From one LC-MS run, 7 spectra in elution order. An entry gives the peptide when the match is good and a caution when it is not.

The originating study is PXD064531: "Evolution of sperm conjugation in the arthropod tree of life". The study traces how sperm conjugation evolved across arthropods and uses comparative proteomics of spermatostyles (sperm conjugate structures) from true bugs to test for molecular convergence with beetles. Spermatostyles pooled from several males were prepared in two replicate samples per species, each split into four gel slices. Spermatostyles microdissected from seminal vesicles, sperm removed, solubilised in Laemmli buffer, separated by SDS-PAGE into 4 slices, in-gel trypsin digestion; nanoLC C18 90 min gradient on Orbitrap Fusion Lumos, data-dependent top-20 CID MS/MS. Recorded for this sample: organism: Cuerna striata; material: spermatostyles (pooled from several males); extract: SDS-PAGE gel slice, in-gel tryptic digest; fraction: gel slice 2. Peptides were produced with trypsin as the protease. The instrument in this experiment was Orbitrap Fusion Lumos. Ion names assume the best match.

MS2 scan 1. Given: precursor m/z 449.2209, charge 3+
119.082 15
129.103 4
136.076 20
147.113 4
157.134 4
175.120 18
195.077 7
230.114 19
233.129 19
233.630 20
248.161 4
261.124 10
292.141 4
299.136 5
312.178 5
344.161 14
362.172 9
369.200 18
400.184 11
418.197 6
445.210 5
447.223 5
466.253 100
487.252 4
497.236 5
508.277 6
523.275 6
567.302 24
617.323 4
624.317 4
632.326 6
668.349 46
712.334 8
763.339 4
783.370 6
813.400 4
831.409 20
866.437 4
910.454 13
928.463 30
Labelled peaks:
| m/z | ion |
|---|---|
| 175.120 | y1 |
| 312.178 | y2 |
| 369.200 | y3 |
| 466.253 | y4 |
| 233.630 | y4^2 |
| 567.302 | y5 |
| 668.349 | y6 |
| 831.409 | y7 |
| 928.463 | y8 |
| 230.114 | b2 |
| 418.197 | b4 |
| 813.400 | y7-18 |
| 910.454 | y8-18 |
| 299.136 | b3-18 |
| 400.184 | b4-18 |
| 497.236 | b5-18 |
| 233.129 | PY-28 internal |
| 261.124 | PY internal |
| 292.141 | PGH internal |
| 344.161 | TPY-18 internal |
| 362.172 | TPY internal |
| 136.076 | imm(Y) |
Ranking:
1) TQSTPYTTPGHR (0.75)

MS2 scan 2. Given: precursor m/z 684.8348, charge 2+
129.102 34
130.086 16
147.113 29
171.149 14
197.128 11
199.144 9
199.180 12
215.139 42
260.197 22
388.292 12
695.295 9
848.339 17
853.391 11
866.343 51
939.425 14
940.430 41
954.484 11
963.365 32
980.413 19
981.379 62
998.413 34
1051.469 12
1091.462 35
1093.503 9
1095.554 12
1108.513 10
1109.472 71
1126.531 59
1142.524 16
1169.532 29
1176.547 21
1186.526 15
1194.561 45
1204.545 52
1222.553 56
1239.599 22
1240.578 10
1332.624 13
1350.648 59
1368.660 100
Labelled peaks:
| m/z | ion |
|---|---|
| 147.113 | y1 |
| 260.197 | y2 |
| 388.292 | y3 |
| 954.484 | y8 |
| 1126.531 | y10 |
| 866.343 | b8 |
| 981.379 | b9 |
| 1109.472 | b10 |
| 1222.553 | b11 |
| 129.102 | y1-18 |
| 130.086 | y1-17 |
| 1108.513 | y10-18 |
| 848.339 | b8-18 |
| 963.365 | b9-18 |
| 1091.462 | b10-18 |
| 1204.545 | b11-18 |
| 215.139 | a2 |
| 1194.561 | a11 |
| 1368.660 | p |
Ranking:
1) ELGDNISDDKLK with a sodium ion in place of a proton (+21.982 Da) (unlocalised) (0.90)

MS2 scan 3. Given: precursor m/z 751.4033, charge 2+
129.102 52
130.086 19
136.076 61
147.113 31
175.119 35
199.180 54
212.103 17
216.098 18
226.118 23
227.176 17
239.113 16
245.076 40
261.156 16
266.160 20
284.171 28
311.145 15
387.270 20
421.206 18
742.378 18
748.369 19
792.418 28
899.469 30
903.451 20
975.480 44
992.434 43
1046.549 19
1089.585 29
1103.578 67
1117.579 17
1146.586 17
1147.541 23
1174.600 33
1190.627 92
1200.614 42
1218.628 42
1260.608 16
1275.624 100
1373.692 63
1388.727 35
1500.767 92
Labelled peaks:
| m/z | ion |
|---|---|
| 147.113 | y1 |
| 284.171 | y2 |
| 1275.624 | y12 |
| 227.176 | b2 |
| 421.206 | b4 |
| 903.451 | b9 |
| 1117.579 | b11 |
| 1218.628 | b12 |
| 129.102 | y1-18 |
| 130.086 | y1-17 |
| 266.160 | y2-18 |
| 1200.614 | b12-18 |
| 199.180 | a2 |
| 1089.585 | a11 |
| 1190.627 | a12 |
Ranking:
1) LLGDGPLSQLTTHK + a sodium ion in place of a proton (+21.982 Da) (site open) (0.90)

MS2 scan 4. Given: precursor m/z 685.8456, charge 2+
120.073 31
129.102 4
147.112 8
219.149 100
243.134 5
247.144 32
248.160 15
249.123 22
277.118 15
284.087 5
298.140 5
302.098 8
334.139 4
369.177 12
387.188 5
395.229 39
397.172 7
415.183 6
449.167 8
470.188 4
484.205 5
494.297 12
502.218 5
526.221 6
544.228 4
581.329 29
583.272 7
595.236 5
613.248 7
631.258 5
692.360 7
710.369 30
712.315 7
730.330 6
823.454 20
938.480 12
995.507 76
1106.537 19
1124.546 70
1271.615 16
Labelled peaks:
| m/z | ion |
|---|---|
| 147.112 | y1 |
| 248.160 | y2 |
| 395.229 | y3 |
| 494.297 | y4 |
| 581.329 | y5 |
| 710.369 | y6 |
| 823.454 | y7 |
| 938.480 | y8 |
| 995.507 | y9 |
| 1124.546 | y10 |
| 1271.615 | y11 |
| 247.144 | b2 |
| 129.102 | y1-18 |
| 692.360 | y6-18 |
| 1106.537 | y10-18 |
| 219.149 | a2 |
| 243.134 | IE internal |
| 249.123 | FT internal |
| 277.118 | FE internal |
| 284.087 | EGD-18 internal |
| 302.098 | EGD internal |
| 334.139 | FEG internal |
| 415.183 | EGDI internal |
| 449.167 | FEGD internal |
Ranking:
1) VFEGDIESVFTK (0.75)

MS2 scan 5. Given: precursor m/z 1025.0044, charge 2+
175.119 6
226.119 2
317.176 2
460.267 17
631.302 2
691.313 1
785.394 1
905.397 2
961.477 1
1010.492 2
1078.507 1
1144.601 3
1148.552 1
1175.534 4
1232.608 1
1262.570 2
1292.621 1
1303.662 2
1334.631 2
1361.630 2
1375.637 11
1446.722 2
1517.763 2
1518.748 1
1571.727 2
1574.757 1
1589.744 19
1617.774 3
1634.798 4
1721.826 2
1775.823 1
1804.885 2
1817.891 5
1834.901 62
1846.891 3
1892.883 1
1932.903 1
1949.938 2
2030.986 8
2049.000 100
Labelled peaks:
| m/z | ion |
|---|---|
| 175.119 | y1 |
| 460.267 | y3 |
| 1634.798 | y15 |
| 1721.826 | y16 |
| 1834.901 | y17 |
| 1949.938 | y18 |
| 905.397 | b9 |
| 1361.630 | b14 |
| 1589.744 | b16 |
| 1775.823 | b17 |
| 785.394 | y6-17 |
| 1617.774 | y15-17 |
| 1817.891 | y17-17 |
| 1932.903 | y18-17 |
| 1571.727 | b16-18 |
| 2049.000 | p |
Ranking:
1) VDISPNAGEASLANLDWVR plus a sodium ion in place of a proton (+21.982 Da), site not determined (0.90)

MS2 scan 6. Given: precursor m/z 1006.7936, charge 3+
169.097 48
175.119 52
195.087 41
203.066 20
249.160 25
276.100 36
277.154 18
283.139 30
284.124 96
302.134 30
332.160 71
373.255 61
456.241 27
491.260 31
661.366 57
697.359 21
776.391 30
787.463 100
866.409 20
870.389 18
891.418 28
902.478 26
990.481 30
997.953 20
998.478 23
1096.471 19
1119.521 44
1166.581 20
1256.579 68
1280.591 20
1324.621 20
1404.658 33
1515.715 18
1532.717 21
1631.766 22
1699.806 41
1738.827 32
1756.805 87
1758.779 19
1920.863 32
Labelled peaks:
| m/z | ion |
|---|---|
| 491.260 | y5 |
| 661.366 | y7 |
| 776.391 | y8 |
| 891.418 | y9 |
| 990.481 | y10 |
| 1119.521 | y11 |
| 1256.579 | y12 |
| 1699.806 | y16 |
| 1756.805 | y17 |
| 203.066 | b2 |
| 302.134 | b3 |
| 1738.827 | y17-18 |
| 870.389 | y17-17^2 |
| 284.124 | b3-18 |
| 169.097 | PA internal |
| 332.160 | PAY internal |
Ranking:
1) N[+0.9840]SVFSTPAYMYGPAQFHEVDDGIGGMVK (0.90)
Modifications: deamidation on N1

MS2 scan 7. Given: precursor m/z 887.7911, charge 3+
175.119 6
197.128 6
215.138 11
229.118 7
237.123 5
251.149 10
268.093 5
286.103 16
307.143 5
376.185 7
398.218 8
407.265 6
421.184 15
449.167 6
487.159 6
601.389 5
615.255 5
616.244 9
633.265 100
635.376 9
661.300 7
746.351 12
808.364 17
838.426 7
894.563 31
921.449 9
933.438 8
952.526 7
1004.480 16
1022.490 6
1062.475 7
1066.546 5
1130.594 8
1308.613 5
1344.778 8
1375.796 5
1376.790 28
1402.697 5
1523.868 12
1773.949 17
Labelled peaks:
| m/z | ion |
|---|---|
| 601.389 | y5 |
| 894.563 | y8 |
| 661.300 | b6 |
| 808.364 | b7 |
| 921.449 | b8 |
| 1022.490 | b9 |
| 1004.480 | b9-18 |
Ranking:
1) [+57.0215]-SKGMEAFLTIAQGSC[+57.0215]EPPVLVELK (0.15)
2) SK[+57.0215]GMEAFLTIAQGSC[+57.0215]EPPVLVELK (0.15)